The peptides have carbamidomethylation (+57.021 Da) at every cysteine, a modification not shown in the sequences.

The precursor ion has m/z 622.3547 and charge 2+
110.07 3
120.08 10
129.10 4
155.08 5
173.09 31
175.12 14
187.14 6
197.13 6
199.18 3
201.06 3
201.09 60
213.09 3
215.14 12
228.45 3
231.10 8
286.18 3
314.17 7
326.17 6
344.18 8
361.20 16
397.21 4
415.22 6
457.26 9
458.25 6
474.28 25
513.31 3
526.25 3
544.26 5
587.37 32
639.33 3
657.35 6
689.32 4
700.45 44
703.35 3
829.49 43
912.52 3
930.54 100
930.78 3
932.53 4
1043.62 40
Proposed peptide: AEITELILWR (confident, 99%)
Molecular formula: C58H94N14O16
Error: -1.9 ppm
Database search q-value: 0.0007
Protein: Transmembrane protein with metallophosphoesterase domain (Tmppe, A0A8I6A1H4)
Position in protein: 437-446
Ion assignments: 173.09 a2, 175.12 y1, 187.14 int. IT-CO, 197.13 int. IT-H2O, 201.09 b2, 213.09 int. TE-H2O, 215.14 int. IT, 231.10 int. TE, 286.18 a3, 314.17 b3, 326.17 int. EIT-H2O, 344.18 int. EIT, 361.20 y2, 397.21 b4-H2O, 415.22 b4, 457.26 int. ITEL, 474.28 y3, 513.31 y8-H2O²⁺, 526.25 b5-H2O, 544.26 b5, 587.37 y4, 639.33 b6-H2O, 657.35 b6, 700.45 y5, 829.49 y6, 912.52 y7-H2O, 930.54 y7, 1043.62 y8

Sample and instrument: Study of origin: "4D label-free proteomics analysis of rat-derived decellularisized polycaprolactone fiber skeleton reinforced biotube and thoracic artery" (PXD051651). The sample comes from Rattus norvegicus. Recorded for this sample: material: decellularized polycaprolactone fiber reinforced biotube. Protease used: trypsin. The instrument was Orbitrap Fusion, and the fragmentation method was HCD.